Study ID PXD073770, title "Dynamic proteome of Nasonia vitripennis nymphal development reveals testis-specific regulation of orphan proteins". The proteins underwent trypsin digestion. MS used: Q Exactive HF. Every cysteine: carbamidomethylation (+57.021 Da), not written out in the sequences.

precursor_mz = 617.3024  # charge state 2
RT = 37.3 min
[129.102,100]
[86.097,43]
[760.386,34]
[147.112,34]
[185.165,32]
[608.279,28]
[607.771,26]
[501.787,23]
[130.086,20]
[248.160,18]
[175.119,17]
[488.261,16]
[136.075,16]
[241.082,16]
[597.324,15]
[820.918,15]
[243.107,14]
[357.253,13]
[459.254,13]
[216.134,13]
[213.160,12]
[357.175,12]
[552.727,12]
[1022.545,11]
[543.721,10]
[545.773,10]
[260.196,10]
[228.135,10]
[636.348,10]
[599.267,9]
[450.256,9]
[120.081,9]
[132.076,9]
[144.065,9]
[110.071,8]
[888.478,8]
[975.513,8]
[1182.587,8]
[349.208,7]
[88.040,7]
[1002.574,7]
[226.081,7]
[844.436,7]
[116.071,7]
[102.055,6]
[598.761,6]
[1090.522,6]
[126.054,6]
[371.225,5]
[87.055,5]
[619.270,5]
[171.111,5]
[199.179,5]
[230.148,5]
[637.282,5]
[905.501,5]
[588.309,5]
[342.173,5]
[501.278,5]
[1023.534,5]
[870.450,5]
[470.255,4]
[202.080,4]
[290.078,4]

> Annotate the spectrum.
147.112 is y1 +K; 248.160 is y2 +T; 349.208 is y3 +T; 450.256 is y4 +T; 597.324 is y5 +F; 760.386 is y6 +Y; 888.478 is y7 +K; 975.513 is y8 +S; 488.261 is y8(2+); 545.773 is y9(2+) +D; 144.065 is b1 +[Acetyl]-T; 637.282 is b5; 129.102 is y1-H2O; 130.086 is y1-NH3; 230.148 is y2-H2O; 241.082 is b2-H2O; 619.270 is b5-H2O; 116.071 is a1; 88.040 is immonium D; 120.081 is immonium F; 136.075 is immonium Y

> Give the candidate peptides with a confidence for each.
[Acetyl]-TDSKYFTTTK
How sure: 0.99

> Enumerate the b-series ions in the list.
b1 and b5.

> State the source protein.
AP complex subunit beta (A0A7M7IQT8), residues 2 to 11 (not unique: other genes encoding it, 1).